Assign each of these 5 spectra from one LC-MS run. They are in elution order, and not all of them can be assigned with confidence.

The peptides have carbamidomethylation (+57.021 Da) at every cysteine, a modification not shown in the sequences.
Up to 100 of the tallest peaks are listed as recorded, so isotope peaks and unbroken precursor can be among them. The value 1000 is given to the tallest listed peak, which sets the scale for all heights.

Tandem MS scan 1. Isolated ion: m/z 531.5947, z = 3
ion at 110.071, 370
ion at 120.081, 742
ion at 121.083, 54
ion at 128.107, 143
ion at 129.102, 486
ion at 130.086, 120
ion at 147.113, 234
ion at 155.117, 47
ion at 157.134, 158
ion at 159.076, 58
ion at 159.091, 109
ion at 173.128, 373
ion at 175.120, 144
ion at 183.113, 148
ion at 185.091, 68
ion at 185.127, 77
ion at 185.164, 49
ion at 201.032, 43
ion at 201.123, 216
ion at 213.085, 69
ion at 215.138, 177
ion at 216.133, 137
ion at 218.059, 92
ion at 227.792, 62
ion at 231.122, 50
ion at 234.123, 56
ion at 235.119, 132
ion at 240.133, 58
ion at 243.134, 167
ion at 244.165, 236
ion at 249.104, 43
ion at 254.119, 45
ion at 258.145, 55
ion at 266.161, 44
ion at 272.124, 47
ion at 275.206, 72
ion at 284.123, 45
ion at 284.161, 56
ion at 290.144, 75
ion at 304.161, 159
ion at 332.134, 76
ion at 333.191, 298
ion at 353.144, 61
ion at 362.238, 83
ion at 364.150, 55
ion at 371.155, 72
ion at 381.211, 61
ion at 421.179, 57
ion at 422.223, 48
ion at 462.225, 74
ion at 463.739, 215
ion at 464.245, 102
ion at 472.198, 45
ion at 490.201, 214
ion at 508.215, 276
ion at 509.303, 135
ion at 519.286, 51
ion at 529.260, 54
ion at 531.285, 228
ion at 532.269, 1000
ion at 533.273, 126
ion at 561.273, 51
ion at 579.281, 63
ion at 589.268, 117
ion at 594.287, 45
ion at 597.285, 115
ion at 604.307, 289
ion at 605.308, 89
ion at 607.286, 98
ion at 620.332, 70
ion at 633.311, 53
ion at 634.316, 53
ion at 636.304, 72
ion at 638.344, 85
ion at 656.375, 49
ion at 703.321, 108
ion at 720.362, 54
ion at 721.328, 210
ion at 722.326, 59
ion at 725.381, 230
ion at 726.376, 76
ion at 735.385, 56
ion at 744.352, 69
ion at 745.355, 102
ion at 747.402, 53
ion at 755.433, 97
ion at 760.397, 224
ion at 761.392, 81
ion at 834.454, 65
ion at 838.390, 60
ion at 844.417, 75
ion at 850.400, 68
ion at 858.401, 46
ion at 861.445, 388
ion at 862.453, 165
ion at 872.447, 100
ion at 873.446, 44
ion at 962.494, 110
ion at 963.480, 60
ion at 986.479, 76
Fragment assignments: 147.113 y1 | 275.206 y2 | 362.238 y3 | 509.303 y4 | 638.344 y5 | 725.381 y6 | 872.447 y7 | 986.479 y8 | 235.119 b2 | 421.179 b4 | 508.215 b5 | 607.286 b6 | 721.328 b7 | 129.102 y1-H2O | 130.086 y1-NH3 | 620.332 y5-H2O | 332.134 b3-H2O | 490.201 b5-H2O | 589.268 b6-H2O | 703.321 b7-H2O | 850.400 b8-H2O | 240.133 int ASV-H2O | 258.145 int ASV | 284.123 int PDA | 364.150 int FSE | 371.155 int PDAS | 110.071 imm(H) | 120.081 imm(F) | 121.083 imm(F) iso1 | 722.326 b7 iso1 | 873.446 y7 iso1
Top candidate: HPDASVNFSEFSKK, probability 0.99
PTMs: none | Error: -0.5 ppm | Bond coverage: 11 of 13
Likely also present: VTTGVAAEWK, 2+, precursor 531.29. Ions: 201.123 b2 | 333.191 y2 | 533.273 y4 | 604.307 y5 | 760.397 y7 | 861.445 y8 | 962.494 y9

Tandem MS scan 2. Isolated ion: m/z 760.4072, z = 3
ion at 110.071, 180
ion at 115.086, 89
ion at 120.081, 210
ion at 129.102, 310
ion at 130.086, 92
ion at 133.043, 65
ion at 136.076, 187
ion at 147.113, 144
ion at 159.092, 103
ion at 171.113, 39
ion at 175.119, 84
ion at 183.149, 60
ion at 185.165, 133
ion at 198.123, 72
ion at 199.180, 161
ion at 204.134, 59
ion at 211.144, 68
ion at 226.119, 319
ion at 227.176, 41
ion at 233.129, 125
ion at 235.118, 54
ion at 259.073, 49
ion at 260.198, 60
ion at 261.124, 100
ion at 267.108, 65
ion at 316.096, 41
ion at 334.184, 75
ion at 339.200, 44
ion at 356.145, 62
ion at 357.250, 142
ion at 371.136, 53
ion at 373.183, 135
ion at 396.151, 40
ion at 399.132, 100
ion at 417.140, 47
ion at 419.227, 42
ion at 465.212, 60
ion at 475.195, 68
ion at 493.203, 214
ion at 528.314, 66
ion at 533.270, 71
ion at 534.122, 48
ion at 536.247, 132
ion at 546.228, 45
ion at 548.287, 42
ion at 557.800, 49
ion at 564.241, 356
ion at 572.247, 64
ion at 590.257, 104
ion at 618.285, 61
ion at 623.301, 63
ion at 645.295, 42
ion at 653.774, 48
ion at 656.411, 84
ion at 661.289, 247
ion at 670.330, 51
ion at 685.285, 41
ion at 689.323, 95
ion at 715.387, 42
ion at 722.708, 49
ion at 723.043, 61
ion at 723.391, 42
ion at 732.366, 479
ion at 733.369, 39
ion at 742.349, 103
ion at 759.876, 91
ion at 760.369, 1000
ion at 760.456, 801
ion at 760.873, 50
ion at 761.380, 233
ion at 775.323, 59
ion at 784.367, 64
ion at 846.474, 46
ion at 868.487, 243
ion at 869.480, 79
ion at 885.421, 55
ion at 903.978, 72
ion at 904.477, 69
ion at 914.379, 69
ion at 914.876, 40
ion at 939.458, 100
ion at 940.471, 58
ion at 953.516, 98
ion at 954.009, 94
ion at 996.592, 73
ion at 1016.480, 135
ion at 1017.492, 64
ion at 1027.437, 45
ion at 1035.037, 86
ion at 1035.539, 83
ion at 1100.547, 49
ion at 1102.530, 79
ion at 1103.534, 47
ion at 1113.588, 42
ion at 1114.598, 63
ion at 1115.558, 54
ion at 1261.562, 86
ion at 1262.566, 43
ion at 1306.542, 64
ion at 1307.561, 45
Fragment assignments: 147.113 y1 | 260.198 y2 | 528.314 y5 | 656.411 y6 | 868.487 y8 | 996.592 y9 | 846.474 y15(2+) | 903.978 y16(2+) | 953.516 y17(2+) | 1035.037 y18(2+) | 211.144 b2 | 129.102 y1-H2O | 130.086 y1-NH3 | 183.149 a2 | 120.081 imm(F) | 136.076 imm(Y) | 904.477 y16(2+) iso1 | 954.009 y17(2+) iso1 | 1035.539 y18(2+) iso1
Top candidate: IPYVDSQGYFIKPDKPNGIK, probability 0.99
PTMs: none | Error: +0.0 ppm | Bond coverage: 10 of 19 | Protein: UDP-N-acetylhexosamine pyrophosphorylase (Uap1, Q91YN5)
Likely also present: IIPQFMCQGGDFTNHNGTGGK, 3+, precursor 760.35. Ions: 204.134 y2 | 227.176 b2 | 419.227 y5 | 533.270 y6 | 670.330 y7 | 784.367 y8 | 885.421 y9 | 1261.562 y13

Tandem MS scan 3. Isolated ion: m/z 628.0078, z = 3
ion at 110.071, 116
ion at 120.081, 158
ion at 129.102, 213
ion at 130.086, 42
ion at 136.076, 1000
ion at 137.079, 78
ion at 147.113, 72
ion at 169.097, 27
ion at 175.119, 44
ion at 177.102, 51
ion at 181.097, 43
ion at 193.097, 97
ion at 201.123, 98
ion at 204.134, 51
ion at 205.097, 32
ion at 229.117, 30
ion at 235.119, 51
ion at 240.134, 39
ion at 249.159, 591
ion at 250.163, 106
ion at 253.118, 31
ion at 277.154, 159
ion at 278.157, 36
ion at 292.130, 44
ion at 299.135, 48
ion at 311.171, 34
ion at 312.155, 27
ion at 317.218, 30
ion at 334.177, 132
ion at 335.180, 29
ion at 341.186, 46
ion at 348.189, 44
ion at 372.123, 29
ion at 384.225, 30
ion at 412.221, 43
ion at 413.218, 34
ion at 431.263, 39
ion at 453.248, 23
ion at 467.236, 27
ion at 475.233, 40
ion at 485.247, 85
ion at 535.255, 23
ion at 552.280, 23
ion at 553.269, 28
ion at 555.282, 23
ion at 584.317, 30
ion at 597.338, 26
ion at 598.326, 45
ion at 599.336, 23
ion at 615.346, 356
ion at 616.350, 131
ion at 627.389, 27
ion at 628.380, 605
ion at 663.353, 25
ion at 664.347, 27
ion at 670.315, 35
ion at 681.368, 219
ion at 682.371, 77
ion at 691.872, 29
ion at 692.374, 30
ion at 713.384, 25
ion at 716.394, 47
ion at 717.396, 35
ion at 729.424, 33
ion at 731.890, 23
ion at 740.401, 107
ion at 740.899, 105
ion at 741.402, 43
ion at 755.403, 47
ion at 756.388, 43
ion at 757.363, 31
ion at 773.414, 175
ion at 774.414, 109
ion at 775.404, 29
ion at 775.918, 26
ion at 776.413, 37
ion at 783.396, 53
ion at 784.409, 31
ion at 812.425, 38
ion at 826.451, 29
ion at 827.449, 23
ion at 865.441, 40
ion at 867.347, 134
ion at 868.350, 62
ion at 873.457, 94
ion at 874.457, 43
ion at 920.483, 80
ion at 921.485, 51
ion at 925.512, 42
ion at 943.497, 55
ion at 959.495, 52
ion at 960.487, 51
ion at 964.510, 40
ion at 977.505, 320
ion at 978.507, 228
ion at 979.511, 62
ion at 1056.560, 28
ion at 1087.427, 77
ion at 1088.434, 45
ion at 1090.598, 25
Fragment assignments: 147.113 y1 | 812.425 y7 | 925.512 y8 | 1056.560 y9 | 229.117 b2 | 713.384 b6 | 129.102 y1-H2O | 130.086 y1-NH3 | 552.280 y5-NH3 | 348.189 b6-H2O(2+) | 584.317 b10-H2O(2+) | 201.123 a2 | 110.071 imm(H)
Top candidate: DLKLENLMLDKDGHIK, probability 0.65; alternatively DIKLENLMLDKDGHIK, probability 0.25
Leucine and isoleucine cannot be told apart here.
Likely also present: YLGFGTPSNLGK, 2+, precursor 627.33. Ions: 204.134 y2 | 277.154 b2 | 317.218 y3 | 334.177 b3 | 431.263 y4 | 615.346 y6 | 716.394 y7 | 773.414 y8 | 920.483 y9 | 977.505 y10

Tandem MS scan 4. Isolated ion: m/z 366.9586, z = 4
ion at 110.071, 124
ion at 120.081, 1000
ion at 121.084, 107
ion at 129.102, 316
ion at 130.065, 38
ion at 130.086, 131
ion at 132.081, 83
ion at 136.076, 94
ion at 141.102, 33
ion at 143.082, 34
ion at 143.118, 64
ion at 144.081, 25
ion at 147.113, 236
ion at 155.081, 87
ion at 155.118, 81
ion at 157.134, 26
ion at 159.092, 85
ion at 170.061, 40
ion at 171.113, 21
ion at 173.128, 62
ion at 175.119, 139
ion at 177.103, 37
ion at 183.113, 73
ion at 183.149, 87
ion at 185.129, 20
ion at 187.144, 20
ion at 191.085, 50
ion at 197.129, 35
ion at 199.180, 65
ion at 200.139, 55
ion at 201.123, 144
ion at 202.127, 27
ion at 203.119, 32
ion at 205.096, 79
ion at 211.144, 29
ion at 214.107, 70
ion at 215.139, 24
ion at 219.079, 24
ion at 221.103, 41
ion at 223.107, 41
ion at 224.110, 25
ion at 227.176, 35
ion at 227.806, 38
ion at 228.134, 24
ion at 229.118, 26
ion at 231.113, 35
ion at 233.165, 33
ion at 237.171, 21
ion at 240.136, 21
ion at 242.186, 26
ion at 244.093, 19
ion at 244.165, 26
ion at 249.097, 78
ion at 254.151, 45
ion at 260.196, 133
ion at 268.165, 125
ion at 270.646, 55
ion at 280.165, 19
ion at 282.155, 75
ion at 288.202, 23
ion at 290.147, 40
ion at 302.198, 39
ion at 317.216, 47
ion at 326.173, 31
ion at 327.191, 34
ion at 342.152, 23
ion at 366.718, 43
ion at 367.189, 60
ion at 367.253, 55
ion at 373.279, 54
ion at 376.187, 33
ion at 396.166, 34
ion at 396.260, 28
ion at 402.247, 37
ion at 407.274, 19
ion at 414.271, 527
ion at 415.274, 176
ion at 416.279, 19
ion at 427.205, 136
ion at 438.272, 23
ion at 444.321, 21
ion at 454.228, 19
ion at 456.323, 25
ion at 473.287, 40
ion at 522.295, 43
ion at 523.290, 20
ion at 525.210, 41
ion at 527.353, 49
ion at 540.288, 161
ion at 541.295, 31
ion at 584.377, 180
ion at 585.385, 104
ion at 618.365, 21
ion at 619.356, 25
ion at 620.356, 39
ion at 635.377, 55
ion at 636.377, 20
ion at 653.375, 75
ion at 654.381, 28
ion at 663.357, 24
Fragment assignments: 175.119 y1 | 290.147 y2 | 427.205 y3 | 214.107 y3(2+) | 540.288 y4 | 270.646 y4(2+) | 653.375 y5 | 327.191 y5(2+) | 229.118 b2 | 438.272 b4-H2O | 201.123 a2 | 110.071 imm(H) | 202.127 a2 iso1 | 541.295 y4 iso1 | 654.381 y5 iso1
Top candidate: DLKVENILLHDR, probability 0.99
PTMs: none | Error: -3.0 ppm | Bond coverage: 6 of 11 | Protein: AP2-associated protein kinase 1 (Aak1, Q3UHJ0)

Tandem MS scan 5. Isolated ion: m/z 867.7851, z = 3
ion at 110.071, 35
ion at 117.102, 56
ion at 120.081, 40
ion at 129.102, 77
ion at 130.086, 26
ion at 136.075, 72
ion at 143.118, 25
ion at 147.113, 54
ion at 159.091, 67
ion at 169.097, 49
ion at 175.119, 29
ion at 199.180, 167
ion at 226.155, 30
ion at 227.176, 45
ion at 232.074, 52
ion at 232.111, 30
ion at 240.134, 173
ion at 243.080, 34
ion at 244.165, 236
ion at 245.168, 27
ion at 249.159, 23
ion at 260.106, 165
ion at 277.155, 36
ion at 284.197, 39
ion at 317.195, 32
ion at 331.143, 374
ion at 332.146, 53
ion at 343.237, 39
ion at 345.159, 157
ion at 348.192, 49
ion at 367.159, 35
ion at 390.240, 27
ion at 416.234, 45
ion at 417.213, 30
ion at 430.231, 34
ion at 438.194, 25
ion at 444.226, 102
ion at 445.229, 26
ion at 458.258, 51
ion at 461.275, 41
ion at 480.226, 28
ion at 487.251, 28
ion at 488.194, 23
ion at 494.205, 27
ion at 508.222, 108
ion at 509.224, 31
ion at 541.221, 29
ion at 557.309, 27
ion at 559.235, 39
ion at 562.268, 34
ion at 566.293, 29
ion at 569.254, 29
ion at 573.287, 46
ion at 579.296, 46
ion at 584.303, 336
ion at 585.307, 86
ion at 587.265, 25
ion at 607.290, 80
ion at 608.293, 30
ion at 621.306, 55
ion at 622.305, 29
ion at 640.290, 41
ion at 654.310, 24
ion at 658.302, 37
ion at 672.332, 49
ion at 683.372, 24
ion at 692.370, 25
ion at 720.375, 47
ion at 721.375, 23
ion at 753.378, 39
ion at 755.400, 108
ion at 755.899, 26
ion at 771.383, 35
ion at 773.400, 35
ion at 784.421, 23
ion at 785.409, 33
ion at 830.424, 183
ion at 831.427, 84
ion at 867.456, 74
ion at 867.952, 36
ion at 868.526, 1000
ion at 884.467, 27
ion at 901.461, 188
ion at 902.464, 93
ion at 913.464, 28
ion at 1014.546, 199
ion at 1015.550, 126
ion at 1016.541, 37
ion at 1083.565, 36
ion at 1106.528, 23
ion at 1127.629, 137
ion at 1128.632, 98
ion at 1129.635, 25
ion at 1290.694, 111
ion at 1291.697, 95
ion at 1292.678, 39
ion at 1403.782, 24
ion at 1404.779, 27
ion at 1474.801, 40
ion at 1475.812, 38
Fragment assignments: 147.113 y1 | 430.231 y4 | 487.251 y5 | 584.303 y6 | 683.372 y7 | 784.421 y8 | 913.464 y9 | 1083.565 y11 | 227.176 b2 | 284.197 b3 | 129.102 y1-H2O | 130.086 y1-NH3 | 566.293 y6-H2O | 199.180 a2 | 110.071 imm(H) | 120.081 imm(F) | 159.091 imm(W) | 585.307 y6 iso1
Top candidate: LIGATGSFSHFTLWGLETVPGPDAK, probability 0.99
PTMs: none | Error: +2.3 ppm | Bond coverage: 10 of 24 | Protein: Ribonuclease H2 subunit C (Rnaseh2c, Q9CQ18)
Likely also present: VCALYILAGTVDDVPK, 2+, precursor 867.46. Ions: 244.165 y2 | 260.106 b2 | 331.143 b3 | 343.237 y3 | 444.226 b4 | 458.258 y4 | 573.287 y5 | 607.290 b5 | 720.375 b6 | 773.400 y7 | 830.424 y8 | 901.461 y9 | 1014.546 y10 | 1127.629 y11 | 1290.694 y12 | 1403.782 y13

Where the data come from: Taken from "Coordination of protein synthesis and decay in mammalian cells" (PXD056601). Sample origin: Mus musculus. The study asks how changes in global protein synthesis rates alter protein degradation and dilution rates in mammalian cells. It combines live-cell imaging and modelling with label-free proteomics of mouse fibroblasts (NIH/3T3) and mouse embryonic stem cells (CGR8) treated with cycloheximide or DMSO vehicle. FASP digestion (TCEP reduction, iodoacetamide alkylation, trypsin/LysC), C18 StageTip desalting; nanoLC on 50 cm C18 column, 150 min gradient, Orbitrap Exploris 480, data-dependent HCD acquisition, label-free quantification. The protease used was trypsin. Spectra from Orbitrap Exploris 480, fragmentation method HCD.